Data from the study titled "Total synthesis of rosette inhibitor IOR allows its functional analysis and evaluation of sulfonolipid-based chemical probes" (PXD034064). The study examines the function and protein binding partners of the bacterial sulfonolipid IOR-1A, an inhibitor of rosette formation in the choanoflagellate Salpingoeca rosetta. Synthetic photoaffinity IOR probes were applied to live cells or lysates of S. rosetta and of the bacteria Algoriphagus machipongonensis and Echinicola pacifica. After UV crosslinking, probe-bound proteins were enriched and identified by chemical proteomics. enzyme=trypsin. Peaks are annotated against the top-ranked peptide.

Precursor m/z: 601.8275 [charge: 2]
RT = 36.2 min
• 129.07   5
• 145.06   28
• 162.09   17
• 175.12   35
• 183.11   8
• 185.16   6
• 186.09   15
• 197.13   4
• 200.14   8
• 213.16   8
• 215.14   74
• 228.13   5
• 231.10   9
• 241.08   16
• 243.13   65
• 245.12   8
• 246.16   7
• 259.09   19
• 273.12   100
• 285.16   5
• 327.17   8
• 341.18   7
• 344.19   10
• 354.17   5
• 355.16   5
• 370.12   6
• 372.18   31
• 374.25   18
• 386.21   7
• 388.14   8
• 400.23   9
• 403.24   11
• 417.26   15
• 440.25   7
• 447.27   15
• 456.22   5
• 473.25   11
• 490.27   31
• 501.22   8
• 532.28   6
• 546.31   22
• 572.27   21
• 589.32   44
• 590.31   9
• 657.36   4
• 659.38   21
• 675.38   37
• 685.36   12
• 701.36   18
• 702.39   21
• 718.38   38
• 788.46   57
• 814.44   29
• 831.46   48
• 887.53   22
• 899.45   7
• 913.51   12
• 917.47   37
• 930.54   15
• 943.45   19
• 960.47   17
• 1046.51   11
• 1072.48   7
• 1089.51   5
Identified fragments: y1 (175.12), y3 (403.24), y4 (490.27), y6 (718.38), y7 (831.46), y8 (930.54), b2 (145.06), b3 (273.12), b4 (372.18), y4-NH3 (473.25), y6-NH3 (701.36), y7-NH3 (814.44), y8-NH3 (913.51), b4-NH3 (355.16), a3 (245.12), a4 (344.19), internal-GQV (285.16)
Potential peptides: {"SGQVLEVSGK(+43.01)R": "90%"}
Formula: C49H87N17O18
Monoisotopic mass: 1201.6415 Da
Precursor error: -0.9 ppm
Explained intensity: 36%
Bonds covered: 7 of 10
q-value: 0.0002
From protein: Vacuolar proton pump subunit B (PTSG_07986, F2UGX4)
Residues: 64-74
Organism: Salpingoeca rosetta
Neutral mass: 1201.640 Da
Order not shown by the fragments: S1-G2, E6-V7, G9-K10